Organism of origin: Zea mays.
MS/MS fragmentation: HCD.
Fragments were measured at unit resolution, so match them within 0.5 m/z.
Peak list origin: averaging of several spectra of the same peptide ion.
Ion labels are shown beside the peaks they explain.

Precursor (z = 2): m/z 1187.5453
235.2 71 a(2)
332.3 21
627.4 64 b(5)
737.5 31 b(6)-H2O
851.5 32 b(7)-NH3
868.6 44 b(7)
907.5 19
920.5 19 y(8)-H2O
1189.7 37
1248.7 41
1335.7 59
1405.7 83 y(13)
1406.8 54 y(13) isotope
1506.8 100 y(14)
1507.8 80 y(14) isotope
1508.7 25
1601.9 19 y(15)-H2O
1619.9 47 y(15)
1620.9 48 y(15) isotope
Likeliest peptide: DFYNSQLTASGHDYDDTLLAK
Chance of being right: 0.60